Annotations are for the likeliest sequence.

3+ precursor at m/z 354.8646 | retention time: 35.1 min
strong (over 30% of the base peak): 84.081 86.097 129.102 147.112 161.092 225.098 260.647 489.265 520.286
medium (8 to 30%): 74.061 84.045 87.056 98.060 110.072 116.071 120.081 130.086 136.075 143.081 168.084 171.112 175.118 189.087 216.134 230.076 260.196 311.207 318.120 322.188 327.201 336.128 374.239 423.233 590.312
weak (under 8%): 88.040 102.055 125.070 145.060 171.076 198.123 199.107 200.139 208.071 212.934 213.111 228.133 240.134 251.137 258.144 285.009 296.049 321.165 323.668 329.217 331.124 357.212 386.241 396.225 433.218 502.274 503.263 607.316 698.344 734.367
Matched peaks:
147.112,y1
74.061,y1++
260.196,y2
374.239,y3
489.265,y4
590.312,y5
734.367,y7
216.134,b2
329.217,b3
386.241,b4
129.102,y1-H2O
130.086,y1-NH3
357.212,y3-NH3
198.123,b2-H2O
199.107,b2-NH3
311.207,b3-H2O
228.133,b5-H2O++
240.134,IGS-H2O internal
258.144,IGS internal
331.124,TDN internal
84.081,imm(K-NH3)
86.097,imm(L/I)
87.056,imm(N)
88.040,imm(D)
Candidate: SKIGSTDNIK - firm, 99%
Chemical formula: C44H79N13O17 | Theoretical neutral mass: 1061.5717 Da | Explained intensity: 46% | Neutral mass: 1061.572 Da

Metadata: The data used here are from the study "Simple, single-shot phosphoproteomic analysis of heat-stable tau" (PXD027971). Organisms in this study: Macaca mulatta and Rattus norvegicus. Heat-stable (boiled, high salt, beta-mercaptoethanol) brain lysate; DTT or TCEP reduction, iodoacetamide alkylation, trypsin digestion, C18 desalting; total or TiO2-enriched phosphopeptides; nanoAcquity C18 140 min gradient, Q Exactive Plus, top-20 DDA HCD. Sample details: material: dorsolateral prefrontal cortex; time: 25.3 years of age; age group: aged; extract: heat-stable fraction, total lysate (unenriched). Cleaved with trypsin.